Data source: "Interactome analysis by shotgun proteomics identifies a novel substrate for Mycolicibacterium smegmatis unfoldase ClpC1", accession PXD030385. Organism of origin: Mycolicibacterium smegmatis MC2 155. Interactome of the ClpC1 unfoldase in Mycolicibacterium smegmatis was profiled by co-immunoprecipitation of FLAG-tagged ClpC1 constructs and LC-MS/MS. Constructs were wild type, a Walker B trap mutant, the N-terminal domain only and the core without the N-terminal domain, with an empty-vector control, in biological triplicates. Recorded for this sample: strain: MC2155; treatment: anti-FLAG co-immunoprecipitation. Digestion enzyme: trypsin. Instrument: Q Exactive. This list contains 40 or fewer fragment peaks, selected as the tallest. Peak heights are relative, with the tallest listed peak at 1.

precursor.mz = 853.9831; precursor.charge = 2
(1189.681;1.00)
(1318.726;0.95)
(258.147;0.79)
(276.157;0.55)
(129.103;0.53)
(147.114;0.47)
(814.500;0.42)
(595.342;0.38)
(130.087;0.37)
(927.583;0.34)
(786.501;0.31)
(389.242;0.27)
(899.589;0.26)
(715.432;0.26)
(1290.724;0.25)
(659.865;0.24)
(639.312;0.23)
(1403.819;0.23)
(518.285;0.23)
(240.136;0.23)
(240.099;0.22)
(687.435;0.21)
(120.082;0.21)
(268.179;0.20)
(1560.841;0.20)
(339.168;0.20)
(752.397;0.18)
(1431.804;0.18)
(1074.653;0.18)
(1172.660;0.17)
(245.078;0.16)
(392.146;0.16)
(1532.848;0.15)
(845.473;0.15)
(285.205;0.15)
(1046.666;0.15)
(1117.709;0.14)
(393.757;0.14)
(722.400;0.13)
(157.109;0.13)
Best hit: RKPFSVVLFDEIEK
Conf.: confident, 99%
Formula: C80H127N19O22
Calculated mass: 1705.9403 Da
Precursor mass error: +6.6 ppm
Share of listed intensity explained: 85%
Bond coverage: 9 of 13
Protein match: ATP-dependent Clp protease ATP-binding subunit ClpC1 (clpC1, A0R574)
Protein positions: 616-629
Protein's organism: Mycolicibacterium smegmatis
Marked peaks:
ion	m/z
y1+ +K	147.114
y2+ +E	276.157
y3+ +I	389.242
y4+ +E	518.285
b2+ +RK	285.205
b6+	715.432
b7+ +V	814.500
b8+ +L	927.583
b9+ +F	1074.653
b10+ +D	1189.681
b10++	595.342
b11+ +E	1318.726
b11++	659.865
b12+ +I	1431.804
b13+ +E	1560.841
y1-H2O+	129.103
y1-NH3+	130.087
y2-H2O+	258.147
y13-H2O+	1532.848
b2-NH3+	268.179
b10-NH3+	1172.660
a6+	687.435
a7+	786.501
a8+	899.589
a11+	1290.724
a12+	1403.819
prec-NH3++	845.473
int(DE)	245.078
int(FDE)	392.146
imm. F	120.082